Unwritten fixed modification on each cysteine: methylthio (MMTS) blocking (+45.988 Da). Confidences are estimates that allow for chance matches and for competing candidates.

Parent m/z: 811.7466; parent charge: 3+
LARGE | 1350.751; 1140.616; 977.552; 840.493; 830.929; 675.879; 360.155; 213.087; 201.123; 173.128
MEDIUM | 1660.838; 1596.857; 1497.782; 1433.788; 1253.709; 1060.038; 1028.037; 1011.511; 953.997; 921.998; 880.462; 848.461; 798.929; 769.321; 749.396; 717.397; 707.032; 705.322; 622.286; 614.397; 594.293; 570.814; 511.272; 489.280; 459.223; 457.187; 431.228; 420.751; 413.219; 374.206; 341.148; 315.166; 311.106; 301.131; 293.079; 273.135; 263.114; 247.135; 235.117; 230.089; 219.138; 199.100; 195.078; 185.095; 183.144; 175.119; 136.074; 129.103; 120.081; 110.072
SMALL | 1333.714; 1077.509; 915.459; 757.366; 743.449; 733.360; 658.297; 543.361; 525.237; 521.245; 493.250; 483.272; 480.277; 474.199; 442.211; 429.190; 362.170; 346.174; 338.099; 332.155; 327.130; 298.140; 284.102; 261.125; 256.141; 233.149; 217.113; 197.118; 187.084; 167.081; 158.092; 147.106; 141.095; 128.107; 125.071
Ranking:
1) SLNPDFVYM[+15.9949]PIYHPEAALIAR (near certain, 99%)
Molecular formula: C113H169N27O31S
Calculated monoisotopic mass: 2432.2199 Da
Peaks accounted for:
110.072 immonium H
120.081 immonium F
136.074 immonium Y
158.092 y1-NH3
173.128 a2
175.119 y1
201.123 b2
213.087 internal PD
235.117 internal HP
273.135 internal YH-CO
298.140 b3-NH3
301.131 internal YH
311.106 internal YM[+15.9949]
315.166 b3
327.130 internal NPD
360.155 internal PDF
362.170 internal DFV
374.206 internal PIY
420.751 y8++
459.223 internal PDFV
474.199 internal NPDF
480.277 y9-H2O++
489.280 y9++
521.245 internal YM[+15.9949]PI
525.237 internal DFVY
543.361 y5
570.814 y10++
614.397 y6
622.286 internal PDFVY
675.879 y12++
707.032 y18+++
717.397 y13-CH4SO++
749.396 y13++
769.321 internal PDFVYM[+15.9949]
798.929 y14-CH4SO++
830.929 y14++
840.493 y8
848.461 y15-CH4SO++
880.462 y15++
921.998 y16-CH4SO++
953.997 y16++
977.552 y9
1011.511 y17++
1028.037 y18-CH4SO++
1060.038 y18++
1140.616 y10
1253.709 y11
1333.714 y12-NH3
1350.751 y12
1433.788 y13-CH4SO
1497.782 y13
1596.857 y14-CH4SO
1660.838 y14

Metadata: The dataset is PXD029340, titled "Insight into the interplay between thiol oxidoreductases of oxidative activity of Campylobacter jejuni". The sample was taken from Campylobacter jejuni subsp. jejuni 81116. The protein sample was treated with trypsin for digestion. MS used: Q Exactive.